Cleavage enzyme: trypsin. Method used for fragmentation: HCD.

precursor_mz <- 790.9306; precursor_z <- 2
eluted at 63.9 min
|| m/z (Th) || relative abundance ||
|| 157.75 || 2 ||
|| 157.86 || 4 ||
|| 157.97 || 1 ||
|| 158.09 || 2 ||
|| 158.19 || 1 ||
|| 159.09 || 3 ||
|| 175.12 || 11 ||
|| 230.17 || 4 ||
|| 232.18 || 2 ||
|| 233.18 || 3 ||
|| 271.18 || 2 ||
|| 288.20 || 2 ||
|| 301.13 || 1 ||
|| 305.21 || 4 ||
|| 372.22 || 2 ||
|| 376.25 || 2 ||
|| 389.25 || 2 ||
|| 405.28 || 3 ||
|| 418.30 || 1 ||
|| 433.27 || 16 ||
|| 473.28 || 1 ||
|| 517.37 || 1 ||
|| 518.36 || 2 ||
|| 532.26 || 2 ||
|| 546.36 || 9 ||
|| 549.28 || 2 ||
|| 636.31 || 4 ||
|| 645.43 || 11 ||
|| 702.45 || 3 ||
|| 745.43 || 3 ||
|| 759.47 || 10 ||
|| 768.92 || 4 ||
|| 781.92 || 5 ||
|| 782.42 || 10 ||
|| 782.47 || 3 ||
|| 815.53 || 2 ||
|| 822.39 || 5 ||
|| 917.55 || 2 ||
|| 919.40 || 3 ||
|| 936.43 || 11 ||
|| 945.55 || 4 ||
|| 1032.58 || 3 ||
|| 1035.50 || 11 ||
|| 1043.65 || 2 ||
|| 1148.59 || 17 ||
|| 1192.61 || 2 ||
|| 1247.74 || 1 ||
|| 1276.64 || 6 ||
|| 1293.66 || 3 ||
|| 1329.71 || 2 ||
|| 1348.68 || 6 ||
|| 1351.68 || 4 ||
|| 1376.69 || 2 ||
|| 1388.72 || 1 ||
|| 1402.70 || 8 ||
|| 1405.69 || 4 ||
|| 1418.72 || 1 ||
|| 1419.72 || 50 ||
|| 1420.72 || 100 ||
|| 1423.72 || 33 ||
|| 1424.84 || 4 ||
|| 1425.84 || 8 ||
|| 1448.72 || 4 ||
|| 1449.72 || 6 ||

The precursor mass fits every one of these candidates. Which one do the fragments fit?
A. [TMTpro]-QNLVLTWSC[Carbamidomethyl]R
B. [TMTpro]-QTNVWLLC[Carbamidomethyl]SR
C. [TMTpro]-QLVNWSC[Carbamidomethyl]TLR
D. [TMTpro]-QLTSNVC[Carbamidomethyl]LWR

Chosen: C ([TMTpro]-QLVNWSC[Carbamidomethyl]TLR).

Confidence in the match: 99%
Explained peaks:
| m/z | ion |
|---|---|
| 158.09 | y1-NH3 |
| 159.09 | imm. W |
| 175.12 | y1 |
| 271.18 | y2-NH3 |
| 288.20 | y2 |
| 305.21 | cleaved tag |
| 372.22 | y3-NH3 |
| 389.25 | y3 |
| 405.28 | a1 |
| 433.27 | b1 |
| 518.36 | a2 |
| 532.26 | y4-NH3 |
| 546.36 | b2 |
| 549.28 | y4 |
| 636.31 | y5 |
| 645.43 | b3 |
| 759.47 | b4 |
| 781.92 | precursor-H2O^2 |
| 782.42 | precursor-NH3^2 |
| 822.39 | y6 |
| 917.55 | a5 |
| 919.40 | y7-NH3 |
| 936.43 | y7 |
| 945.55 | b5 |
| 1032.58 | b6 |
| 1035.50 | y8 |
| 1148.59 | y9 |
| 1192.61 | b7 |
| 1293.66 | b8 |
| 1388.72 | b9-H2O |